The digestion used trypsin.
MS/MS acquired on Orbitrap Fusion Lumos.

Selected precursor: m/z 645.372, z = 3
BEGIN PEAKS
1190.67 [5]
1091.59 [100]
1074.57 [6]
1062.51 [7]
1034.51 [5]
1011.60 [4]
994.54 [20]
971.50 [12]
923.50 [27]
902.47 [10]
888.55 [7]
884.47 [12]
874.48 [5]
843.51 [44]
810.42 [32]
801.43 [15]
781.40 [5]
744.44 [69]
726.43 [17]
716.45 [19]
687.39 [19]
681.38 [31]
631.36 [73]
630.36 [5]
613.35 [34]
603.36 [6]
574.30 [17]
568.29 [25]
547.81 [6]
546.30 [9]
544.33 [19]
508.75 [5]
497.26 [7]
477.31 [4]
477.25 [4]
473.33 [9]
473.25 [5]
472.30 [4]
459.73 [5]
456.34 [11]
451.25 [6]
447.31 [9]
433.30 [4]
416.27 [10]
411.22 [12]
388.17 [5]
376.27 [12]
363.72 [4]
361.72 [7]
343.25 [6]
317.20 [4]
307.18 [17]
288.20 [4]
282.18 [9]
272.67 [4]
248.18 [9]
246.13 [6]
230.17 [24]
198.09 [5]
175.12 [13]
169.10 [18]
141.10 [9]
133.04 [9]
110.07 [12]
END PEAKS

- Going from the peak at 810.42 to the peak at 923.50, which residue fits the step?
  With a residue mass of 113.08, leucine or isoleucine (L/I) matches the gap of 113.08.

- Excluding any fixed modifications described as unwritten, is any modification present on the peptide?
  Affirmative: a TMT 6/10/11-plex tag on the N-terminus.

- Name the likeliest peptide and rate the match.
  [+229.1629]-SVQSIVPALEIANAHR, confident

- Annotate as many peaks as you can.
  110.07 -> H immonium; 141.10 -> int PA-CO; 169.10 -> int PA; 175.12 -> y1+; 230.17 -> intact tag; 282.18 -> int PAL; 317.20 -> b1+; 411.22 -> int PALE; 416.27 -> b2+; 497.26 -> y4+; 544.33 -> b3+; 546.30 -> y10++; 568.29 -> y5+; 603.36 -> a4+; 613.35 -> b4-H2O+; 631.36 -> b4+; 681.38 -> y6+; 716.45 -> a5+; 726.43 -> b5-H2O+; 744.44 -> b5+; 810.42 -> y7+; 843.51 -> b6+; 923.50 -> y8+; 994.54 -> y9+; 1011.60 -> b8+; 1074.57 -> y10-NH3+; 1091.59 -> y10+; 1190.67 -> y11+